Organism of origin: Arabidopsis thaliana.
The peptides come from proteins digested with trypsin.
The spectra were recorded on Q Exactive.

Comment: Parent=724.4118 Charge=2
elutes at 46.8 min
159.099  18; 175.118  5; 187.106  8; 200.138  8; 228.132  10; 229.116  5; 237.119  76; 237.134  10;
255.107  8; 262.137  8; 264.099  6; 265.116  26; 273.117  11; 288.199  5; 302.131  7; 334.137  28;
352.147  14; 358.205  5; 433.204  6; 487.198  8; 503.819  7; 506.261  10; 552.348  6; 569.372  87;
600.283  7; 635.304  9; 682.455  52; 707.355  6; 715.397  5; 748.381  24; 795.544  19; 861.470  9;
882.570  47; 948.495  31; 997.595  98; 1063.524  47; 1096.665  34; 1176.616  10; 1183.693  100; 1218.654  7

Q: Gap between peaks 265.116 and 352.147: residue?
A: For a gap of 87.031, the match is serine (S), with residue mass 87.032.

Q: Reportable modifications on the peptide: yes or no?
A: No modifications to list.

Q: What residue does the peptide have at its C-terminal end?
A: R (arginine).

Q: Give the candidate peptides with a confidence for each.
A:
1. TYSVDSLLPALLR | firm

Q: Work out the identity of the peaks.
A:
175.12,y1
187.11,SV internal
237.12,a2
265.12,b2
288.20,y2
302.13,SVD internal
334.14,b3-H2O
352.15,b3
433.20,b4-H2O
552.35,y5-NH3
569.37,y5
682.46,y6
715.40,prec-H2O 2+
795.54,y7
882.57,y8
997.60,y9
1096.67,y10
1183.69,y11

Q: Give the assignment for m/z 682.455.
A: At m/z 682.455 the ion is y6, which denotes the last 6 residues (LPALLR), charge 1+.

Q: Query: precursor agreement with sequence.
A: The deviation from the calculated m/z of 724.4114 is +0.6 ppm.

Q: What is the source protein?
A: CLIP-associated protein (CLASP, Q8RWY6), residues 907 to 919; the same sequence is also encoded elsewhere (other genes: 2).

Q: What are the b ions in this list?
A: b2 and b3.